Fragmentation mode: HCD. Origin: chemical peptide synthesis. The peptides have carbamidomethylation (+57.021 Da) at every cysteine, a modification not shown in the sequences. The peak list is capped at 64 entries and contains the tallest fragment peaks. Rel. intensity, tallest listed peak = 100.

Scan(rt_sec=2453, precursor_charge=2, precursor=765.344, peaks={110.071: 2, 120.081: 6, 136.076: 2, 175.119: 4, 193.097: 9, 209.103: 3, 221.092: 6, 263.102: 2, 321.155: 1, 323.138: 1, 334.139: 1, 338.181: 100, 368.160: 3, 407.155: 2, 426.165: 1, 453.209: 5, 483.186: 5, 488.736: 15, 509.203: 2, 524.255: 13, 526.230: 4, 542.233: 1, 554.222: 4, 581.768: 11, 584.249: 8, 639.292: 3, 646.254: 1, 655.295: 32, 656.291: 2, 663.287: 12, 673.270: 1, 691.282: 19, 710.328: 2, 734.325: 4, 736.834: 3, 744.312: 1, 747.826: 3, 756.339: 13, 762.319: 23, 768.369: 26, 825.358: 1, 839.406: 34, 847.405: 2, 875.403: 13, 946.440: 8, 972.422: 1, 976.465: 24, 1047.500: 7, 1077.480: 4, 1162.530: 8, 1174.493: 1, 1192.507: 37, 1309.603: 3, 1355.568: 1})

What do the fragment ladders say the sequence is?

Converting the precursor at m/z 765.344 (2+) to neutral mass gives 1528.673 Da.

Start at 19.018 (water plus a proton) and follow the y series from the C-terminus:
y1 175.119: +156.101 = R
y2 338.181: +163.062 = Y
y3 453.209: +115.028 = D
y4 584.249: +131.040 = M
y6 768.369: +184.120 = a gap that could be A + L/I
y7 839.406: +71.037 = A
y8 976.465: +137.059 = H
y9 1047.500: +71.035 = A
y10 1162.530: +115.030 = D
y11 1309.603: +147.073 = F
The last y ion falls 220.08 short of MH+, which corresponds to a gap that could be G + Y

Start at 1.007 (a proton) and follow the b series from the N-terminus:
b2 221.092: +220.085 = a gap that could be G + Y
b3 368.160: +147.068 = F
b4 483.186: +115.026 = D
b5 554.222: +71.036 = A
b6 691.282: +137.060 = H
b7 762.319: +71.037 = A
b8 875.403: +113.084 = L/I
b9 946.440: +71.037 = A
b10 1077.480: +131.040 = M
b11 1192.507: +115.027 = D
b12 1355.568: +163.061 = Y
MH+ - H2O - last b ion: 156.10 = R

What the steps support is [220.085]FDAHALAMDYR; they leave the rest open. Mass does not tell L from I, so L stands for either.

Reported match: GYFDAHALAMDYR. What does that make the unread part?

220.085: GY, 220.085 by calculation
Calculated mass 1528.677 Da; observed 1528.673 Da.

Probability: 99%
Marked peaks: y1+ 175.119; y2+ 338.181; y3+ 453.209; y4+ 584.249; y6+ 768.369; y7+ 839.406; y8+ 976.465; y8++ 488.736; y9+ 1047.500; y9++ 524.255; y10+ 1162.530; y10++ 581.768; y11+ 1309.603; y12++ 736.834; b2+ 221.092; b3+ 368.160; b4+ 483.186; b5+ 554.222; b6+ 691.282; b7+ 762.319; b8+ 875.403; b9+ 946.440; b10+ 1077.480; b11+ 1192.507; b12+ 1355.568; y2-NH3+ 321.155; b6-H2O+ 673.270; b7-H2O+ 744.312; b11-H2O+ 1174.493; a2+ 193.097; a5+ 526.230; a6+ 663.287; a7+ 734.325; a8+ 847.405; p-H2O++ 756.339; int. AH 209.103; int. FD 263.102; int. FDA 334.139; int. YFD 426.165; imm. H 110.071; imm. F 120.081; imm. Y 136.076